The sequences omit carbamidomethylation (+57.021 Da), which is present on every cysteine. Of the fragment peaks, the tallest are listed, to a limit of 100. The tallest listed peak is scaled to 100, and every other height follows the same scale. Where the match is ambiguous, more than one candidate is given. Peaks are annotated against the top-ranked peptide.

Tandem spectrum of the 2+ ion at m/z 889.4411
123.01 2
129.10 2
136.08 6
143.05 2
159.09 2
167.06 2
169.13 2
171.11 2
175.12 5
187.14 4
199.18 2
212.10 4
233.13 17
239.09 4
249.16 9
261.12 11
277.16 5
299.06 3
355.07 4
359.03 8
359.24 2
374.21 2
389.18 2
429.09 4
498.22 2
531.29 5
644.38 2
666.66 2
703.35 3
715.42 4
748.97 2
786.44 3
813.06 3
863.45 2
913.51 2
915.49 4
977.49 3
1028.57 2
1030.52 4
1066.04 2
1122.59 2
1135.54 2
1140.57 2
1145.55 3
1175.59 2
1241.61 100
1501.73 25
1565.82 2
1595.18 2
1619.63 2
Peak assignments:
* 175.12 = y1
* 359.24 = y3
* 531.29 = y5
* 644.38 = y6
* 715.42 = y7
* 786.44 = y8
* 915.49 = y9
* 1030.52 = y10
* 1241.61 = y12
* 1501.73 = y14
* 277.16 = b2
* 374.21 = b3
* 249.16 = a2
* 171.11 = int IG
* 212.10 = int PN
* 233.13 = int PY-CO
* 261.12 = int PY
* 136.08 = imm(Y)
Leading candidate: YLPYPNDEAAIGDAIR
Estimated probability: 99%
Precursor mass error: -0.3 ppm
Matched intensity: 72%
Bonds covered: 11 of 15
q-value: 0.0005
Measured neutral mass: 1776.868 Da
Stretches of unproven order: Y1-L2, P5-N6, G12-D13, A14-I15

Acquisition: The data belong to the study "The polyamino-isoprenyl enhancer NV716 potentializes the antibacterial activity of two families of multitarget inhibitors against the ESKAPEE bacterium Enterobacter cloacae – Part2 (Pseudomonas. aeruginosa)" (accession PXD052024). The specimen is from Pseudomonas aeruginosa BWHPSA046. Experimental condition: strain: PAO1; material: total cell lysate; extract: streptavidin enrichment of desthiobiotin-clicked proteins. For digestion, trypsin was used. These spectra were measured on Q Exactive Plus. Processing: isotope clusters collapsed and converted to charge 1; other peaks left as measured.